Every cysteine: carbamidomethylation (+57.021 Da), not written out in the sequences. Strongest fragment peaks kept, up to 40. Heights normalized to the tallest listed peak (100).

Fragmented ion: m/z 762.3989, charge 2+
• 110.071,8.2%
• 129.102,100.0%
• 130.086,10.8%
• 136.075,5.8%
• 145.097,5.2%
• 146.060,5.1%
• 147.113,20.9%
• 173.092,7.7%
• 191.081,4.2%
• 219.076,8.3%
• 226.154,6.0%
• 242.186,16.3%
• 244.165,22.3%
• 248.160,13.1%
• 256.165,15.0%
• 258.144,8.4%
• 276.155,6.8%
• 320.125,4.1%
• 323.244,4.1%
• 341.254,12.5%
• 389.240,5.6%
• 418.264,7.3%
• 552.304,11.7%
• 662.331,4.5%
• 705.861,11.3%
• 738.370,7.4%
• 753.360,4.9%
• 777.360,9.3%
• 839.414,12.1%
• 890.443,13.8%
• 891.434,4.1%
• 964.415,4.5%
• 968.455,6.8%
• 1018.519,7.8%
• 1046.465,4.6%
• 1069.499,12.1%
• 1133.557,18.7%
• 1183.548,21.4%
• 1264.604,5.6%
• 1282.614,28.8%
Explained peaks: 129.102 y1-H2O, 130.086 y1-NH3, 136.075 imm. Y, 147.113 y1, 242.186 b2, 258.144 y2-H2O, 276.155 y2, 323.244 b3-H2O, 341.254 b3, 389.240 y3, 552.304 y4, 705.861 y12^2, 738.370 y6, 839.414 y7, 968.455 y8, 1069.499 y9, 1183.548 y10, 1264.604 y11-H2O, 1282.614 y11
Best candidate: IKVNTETGEYLEK
Assignment confidence: 99%
Mods: none
Chemical formula: C67H110N16O24
Theoretical neutral mass: 1522.7879 Da
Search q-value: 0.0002
From protein: Elongation factor P (efp, A0AAI8MLU7)
Position in protein: 173-185
Species: Helicobacter cinaedi

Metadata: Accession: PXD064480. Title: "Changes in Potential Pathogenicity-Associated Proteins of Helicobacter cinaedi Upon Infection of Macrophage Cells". The sample was sourced from Helicobacter cinaedi CCUG 18818 = ATCC BAA-847. Recorded for this sample: strain: ATCC BAA-847. The digestion used trypsin. Acquisition was done on Q Exactive HF.